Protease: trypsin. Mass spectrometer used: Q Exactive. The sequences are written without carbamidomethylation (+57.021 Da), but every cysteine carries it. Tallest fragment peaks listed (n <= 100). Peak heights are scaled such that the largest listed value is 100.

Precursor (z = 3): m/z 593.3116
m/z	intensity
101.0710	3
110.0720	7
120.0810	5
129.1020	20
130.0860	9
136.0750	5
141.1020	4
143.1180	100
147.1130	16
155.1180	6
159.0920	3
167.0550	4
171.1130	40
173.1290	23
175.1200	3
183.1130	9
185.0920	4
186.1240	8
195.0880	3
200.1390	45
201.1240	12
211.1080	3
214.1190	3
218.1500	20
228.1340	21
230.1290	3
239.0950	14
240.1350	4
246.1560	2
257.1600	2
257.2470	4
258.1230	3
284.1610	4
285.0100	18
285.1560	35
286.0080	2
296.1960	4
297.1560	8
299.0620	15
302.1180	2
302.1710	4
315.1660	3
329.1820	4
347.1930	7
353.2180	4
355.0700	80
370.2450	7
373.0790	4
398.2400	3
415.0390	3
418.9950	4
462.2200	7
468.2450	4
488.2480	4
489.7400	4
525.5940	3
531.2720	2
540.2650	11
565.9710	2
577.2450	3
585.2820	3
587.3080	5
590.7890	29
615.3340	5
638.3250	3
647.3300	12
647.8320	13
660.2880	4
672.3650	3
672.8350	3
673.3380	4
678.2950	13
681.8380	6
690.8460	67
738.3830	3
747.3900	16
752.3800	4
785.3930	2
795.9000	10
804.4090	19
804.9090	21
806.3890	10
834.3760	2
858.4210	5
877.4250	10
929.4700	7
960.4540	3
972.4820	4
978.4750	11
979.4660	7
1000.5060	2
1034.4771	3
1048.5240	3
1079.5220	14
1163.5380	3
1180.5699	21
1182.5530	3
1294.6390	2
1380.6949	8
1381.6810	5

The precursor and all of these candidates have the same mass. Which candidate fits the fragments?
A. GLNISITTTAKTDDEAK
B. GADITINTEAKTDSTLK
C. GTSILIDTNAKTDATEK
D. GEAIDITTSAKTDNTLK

GLNISITTTAKTDDEAK, choice A. Matches among the b and y ions: 22 for A, 1 for B, 1 for C and 1 for D.

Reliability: confident, 99%
Ion assignments: [(147.1130, "y1 +K"), (218.1500, "y2 +A"), (347.1930, "y3 +E"), (462.2200, "y4 +D"), (577.2450, "y5 +D"), (678.2950, "y6 +T"), (806.3890, "y7 +K"), (877.4250, "y8 +A"), (978.4750, "y9 +T"), (489.7400, "y9++"), (1079.5220, "y10 +T"), (540.2650, "y10++"), (1180.5699, "y11 +T"), (590.7890, "y11++"), (647.3300, "y12++ +I"), (1380.6949, "y13 +S"), (690.8460, "y13++"), (747.3900, "y14++ +I"), (804.4090, "y15++ +N"), (171.1130, "b2 +GL"), (285.1560, "b3 +N"), (398.2400, "b4 +I"), (129.1020, "y1-H2O"), (130.0860, "y1-NH3"), (200.1390, "y2-H2O"), (201.1240, "y2-NH3"), (329.1820, "y3-H2O"), (660.2880, "y6-H2O"), (1163.5380, "y11-NH3"), (638.3250, "y12-H2O++"), (681.8380, "y13-H2O++"), (738.3830, "y14-H2O++"), (795.9000, "y15-NH3++"), (468.2450, "b5-NH3"), (143.1180, "a2"), (257.1600, "a3"), (370.2450, "a4"), (587.3080, "parent-H2O+++"), (228.1340, "int LN"), (284.1610, "int SIT-H2O"), (297.1560, "int NIS-H2O"), (302.1710, "int SIT"), (315.1660, "int NIS"), (647.8320, "y12++ iso1"), (804.9090, "y15++ iso1")]